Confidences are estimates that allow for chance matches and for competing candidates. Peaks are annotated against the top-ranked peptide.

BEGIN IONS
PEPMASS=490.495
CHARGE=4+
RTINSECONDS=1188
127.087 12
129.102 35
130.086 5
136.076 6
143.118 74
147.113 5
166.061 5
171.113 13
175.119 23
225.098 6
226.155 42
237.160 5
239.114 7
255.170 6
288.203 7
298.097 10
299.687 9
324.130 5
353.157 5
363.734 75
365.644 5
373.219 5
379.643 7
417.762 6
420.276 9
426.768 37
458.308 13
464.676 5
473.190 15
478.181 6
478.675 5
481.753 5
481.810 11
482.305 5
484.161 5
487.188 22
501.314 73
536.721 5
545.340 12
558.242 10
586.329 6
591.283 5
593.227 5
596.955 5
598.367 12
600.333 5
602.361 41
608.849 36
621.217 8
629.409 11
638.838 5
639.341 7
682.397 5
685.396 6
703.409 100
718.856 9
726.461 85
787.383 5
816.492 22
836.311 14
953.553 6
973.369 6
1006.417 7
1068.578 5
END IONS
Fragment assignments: 175.119 [y1] | 288.203 [y2] | 458.308 [y4] | 545.340 [y5] | 602.361 [y6] | 703.409 [y7] | 816.492 [y8] | 953.553 [y9] | 1068.578 [y10] | 638.838 [y12++] | 718.856 [y13++] | 787.383 [y14++] | 596.955 [y16+++] | 171.113 [b2] | 1006.417 [b9] | 685.396 [y7-H2O] | 143.118 [a2] | 324.130 [int. HAD] | 353.157 [int. NTH] | 484.161 [int. C[Carbamidomethyl]HAD] | 639.341 [y12++ isotope]
Assignment: AVNTHC[Carbamidomethyl]HADHITGSGLLR
Chance of being right: 99%
Chemical formula: C81H131N29O26S; Calculated monoisotopic mass: 1957.9541 Da; From protein: Persulfide dioxygenase ETHE1, mitochondrial (ETHE1, O95571); Location: 75-92; Neutral mass: 1957.951 Da

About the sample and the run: The sample was sourced from Homo sapiens. The sample: clinical group: histologically normal; time: adult; material: natural killer cells; extract: basic reversed-phase peptide fractionation; method: basic reversed-phase fractionation, LTQ Orbitrap Elite; fraction: 09. Note that fragmentation was by HCD.